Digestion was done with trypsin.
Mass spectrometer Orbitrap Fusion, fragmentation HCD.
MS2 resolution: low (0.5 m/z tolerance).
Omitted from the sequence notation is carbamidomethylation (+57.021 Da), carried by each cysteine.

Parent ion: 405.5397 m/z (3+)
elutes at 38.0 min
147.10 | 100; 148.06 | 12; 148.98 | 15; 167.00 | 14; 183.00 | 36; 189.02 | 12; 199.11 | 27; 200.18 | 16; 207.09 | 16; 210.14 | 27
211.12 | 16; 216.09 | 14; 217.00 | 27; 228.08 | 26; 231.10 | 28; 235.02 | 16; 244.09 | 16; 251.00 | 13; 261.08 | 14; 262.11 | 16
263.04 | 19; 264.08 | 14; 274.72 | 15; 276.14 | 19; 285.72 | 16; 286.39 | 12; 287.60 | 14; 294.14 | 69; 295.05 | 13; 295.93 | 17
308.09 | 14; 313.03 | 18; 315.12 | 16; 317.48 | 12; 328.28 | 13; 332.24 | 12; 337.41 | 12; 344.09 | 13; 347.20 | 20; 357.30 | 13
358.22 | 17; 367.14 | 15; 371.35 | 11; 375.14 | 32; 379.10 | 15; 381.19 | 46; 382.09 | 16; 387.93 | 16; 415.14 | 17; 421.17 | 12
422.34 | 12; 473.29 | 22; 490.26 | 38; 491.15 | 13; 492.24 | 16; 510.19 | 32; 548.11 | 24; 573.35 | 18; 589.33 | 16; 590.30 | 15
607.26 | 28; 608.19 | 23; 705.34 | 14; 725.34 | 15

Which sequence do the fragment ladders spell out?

Neutral precursor mass: 1213.597 Da, from m/z 405.5397 at charge 3+.

The y ions, taken from the C-terminus, build up from water plus a proton (19.018):
y1 147.10: +128.08 = K/Q
y2 294.14: +147.04 = F
y3 381.19: +87.05 = S
y4 510.19: +129.00 = E
y6 725.34: +215.15 = a gap that could be K/Q + S, or N + T
From the final y ion to the full peptide (MH+): 489.26 = residues not identified by this step

b ions read from the N-terminal end; the starting point is a proton (1.007):
b2 228.08: +227.07 = a gap that could be A + R, or K/Q + V, or L/I + N
b3 375.14: +147.06 = F
b4 490.26: +115.12 = D
b6 705.34: +215.08 = a gap that could be K/Q + S, or N + T

Result: (227.07 Da)FD(215.08 Da)ESF(K/Q), incomplete where a mass is shown.

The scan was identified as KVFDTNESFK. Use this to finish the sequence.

- KV: calculated 227.163, observed 227.07
- TN: calculated 215.091, observed 215.08
Total: 1213.598 Da calculated, 1213.597 Da from the precursor.

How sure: 0.99
Fragment matches: 147.10: y(1)+, 294.14: y(2)+, 381.19: y(3)+, 510.19: y(4)+, 725.34: y(6)+, 228.08: b(2)+, 375.14: b(3)+, 490.26: b(4)+, 705.34: b(6)+, 276.14: y(2)-H2O+, 492.24: y(4)-H2O+, 210.14: b(2)-H2O+, 358.22: b(3)-NH3+, 347.20: a(3)+, 382.09: y(3)+ iso1, 491.15: b(4)+ iso1